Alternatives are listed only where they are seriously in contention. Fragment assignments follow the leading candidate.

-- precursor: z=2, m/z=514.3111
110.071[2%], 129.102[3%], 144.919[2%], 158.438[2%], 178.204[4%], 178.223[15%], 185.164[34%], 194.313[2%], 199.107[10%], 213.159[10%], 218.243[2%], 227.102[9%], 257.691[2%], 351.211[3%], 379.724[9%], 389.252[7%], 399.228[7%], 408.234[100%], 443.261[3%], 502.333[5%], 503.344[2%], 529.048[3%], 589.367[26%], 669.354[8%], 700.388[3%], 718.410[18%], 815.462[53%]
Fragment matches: {"y1-H2O": 129.10, "a2": 185.16, "PE-CO internal": 199.11, "b2": 213.16, "PE internal": 227.10, "y2": 389.25, "y6-H2O 2+": 399.23, "y6 2+": 408.23, "SLK[+114.0429] internal": 443.26, "y3": 502.33, "y4": 589.37, "PESLK[+114.0429] internal": 669.35, "y5": 718.41, "y6": 815.46}
Interpretation: LVPESLK[+114.0429]K
Conf.: 95%
Modifications: a diglycine remnant of ubiquitin on K7; Calculated mass: 1026.6073 Da; Bonds covered: 5 of 7; Protein: Spartin (SPART, Q8N0X7); Position in protein: 520-527; Species: Homo sapiens; Neutral mass: 1026.608 Da; Order taken from the database: L1-V2, K7-K8

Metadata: This one is from Homo sapiens. Sample conditions: strain: HEK293T; material: cells; genotype: mysterin ATPase mutant (K2426A/K2775A) overexpression; extract: K-ε-GG ubiquitin remnant peptide enrichment. Protease used: trypsin. Instrument: Orbitrap Fusion Lumos; fragmentation: HCD.